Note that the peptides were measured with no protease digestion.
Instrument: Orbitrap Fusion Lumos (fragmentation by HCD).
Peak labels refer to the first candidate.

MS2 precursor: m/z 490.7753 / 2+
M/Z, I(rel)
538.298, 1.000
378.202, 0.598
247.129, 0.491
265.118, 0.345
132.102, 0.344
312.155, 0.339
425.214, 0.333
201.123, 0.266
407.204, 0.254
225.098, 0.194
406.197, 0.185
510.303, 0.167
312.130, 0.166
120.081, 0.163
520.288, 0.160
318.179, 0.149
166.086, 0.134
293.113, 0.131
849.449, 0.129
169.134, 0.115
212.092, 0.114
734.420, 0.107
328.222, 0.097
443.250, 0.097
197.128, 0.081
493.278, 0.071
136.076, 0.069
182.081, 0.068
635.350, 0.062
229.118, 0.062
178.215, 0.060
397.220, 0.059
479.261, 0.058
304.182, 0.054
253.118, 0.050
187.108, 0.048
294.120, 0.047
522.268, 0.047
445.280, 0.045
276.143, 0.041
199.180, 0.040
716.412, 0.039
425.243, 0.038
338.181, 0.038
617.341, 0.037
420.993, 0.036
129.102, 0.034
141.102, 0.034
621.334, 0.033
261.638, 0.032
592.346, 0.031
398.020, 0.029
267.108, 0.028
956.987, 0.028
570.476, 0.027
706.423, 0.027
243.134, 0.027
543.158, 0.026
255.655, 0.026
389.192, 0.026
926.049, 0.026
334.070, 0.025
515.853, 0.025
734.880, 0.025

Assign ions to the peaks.
y1 132.10
int. PV-CO 169.13
int. PV 197.13
int. SL 201.12
b2 225.10
y2-H2O 229.12
y2 247.13
b3-H2O 294.12
b3 312.13
int. PVD 312.16
b6^2 318.18
int. HSL 338.18
a4 397.22
b4-H2O 407.20
b4 425.21
y4-H2O 425.24
y4 443.25
a5 510.30
b5-H2O 520.29
b5 538.30
b6-H2O 617.34
b6 635.35
a7 706.42
b7-H2O 716.41
b7 734.42
b8 849.45

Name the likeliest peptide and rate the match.
SHSLLPVDI (99%)

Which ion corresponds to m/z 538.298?
The ion at m/z 538.298 is b5, corresponding to the first 5 residues (SHSLL), charge 1+.

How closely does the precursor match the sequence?
Compared with the calculated m/z (490.7742), the error amounts to +2.2 ppm.

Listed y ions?
y1, y2 and y4.

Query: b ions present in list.
b2, b3, b4, b5, b6, b7 and b8.